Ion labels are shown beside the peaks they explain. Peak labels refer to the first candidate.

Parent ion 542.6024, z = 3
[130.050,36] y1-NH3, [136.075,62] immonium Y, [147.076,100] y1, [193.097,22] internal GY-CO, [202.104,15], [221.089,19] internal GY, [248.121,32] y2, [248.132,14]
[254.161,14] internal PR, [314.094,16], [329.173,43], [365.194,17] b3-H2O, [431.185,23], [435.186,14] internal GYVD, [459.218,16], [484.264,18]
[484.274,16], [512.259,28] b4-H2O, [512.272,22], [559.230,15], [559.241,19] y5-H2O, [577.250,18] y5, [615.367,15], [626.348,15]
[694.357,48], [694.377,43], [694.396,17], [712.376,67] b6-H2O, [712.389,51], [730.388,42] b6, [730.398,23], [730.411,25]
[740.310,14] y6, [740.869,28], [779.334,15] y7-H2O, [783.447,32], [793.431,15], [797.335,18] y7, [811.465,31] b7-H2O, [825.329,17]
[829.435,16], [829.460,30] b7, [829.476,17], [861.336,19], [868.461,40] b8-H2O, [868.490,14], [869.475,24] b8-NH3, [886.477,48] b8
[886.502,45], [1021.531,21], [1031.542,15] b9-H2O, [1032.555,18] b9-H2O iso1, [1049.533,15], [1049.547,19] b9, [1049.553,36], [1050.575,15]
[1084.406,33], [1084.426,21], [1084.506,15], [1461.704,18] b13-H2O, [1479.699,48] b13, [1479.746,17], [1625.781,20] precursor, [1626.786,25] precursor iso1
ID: EPRFISVGYVDDTQ
ID confidence: very likely, 90%
Other contenders: none
Molecular formula: C72H108N18O25
Theoretical neutral mass: 1624.7733 Da
Bond coverage: 6 of 13
Precursor neutral mass: 1624.785 Da

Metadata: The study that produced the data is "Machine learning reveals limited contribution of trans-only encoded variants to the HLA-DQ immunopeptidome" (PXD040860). organism=Homo sapiens. The sample: run type: fraction series; strain: IHW09061; material: HLA-homozygous B lymphoblastoid cells; medium: RPMI with 15% fetal bovine serum and sodium pyruvate; extract: HLA-DQ-bound peptides (SPVL3 antibody affinity eluate); fraction: RP-HPLC fraction 21. Keep in mind that nobody digested this sample with a protease before measuring it. Tandem mass spectra were obtained on TripleTOF 5600.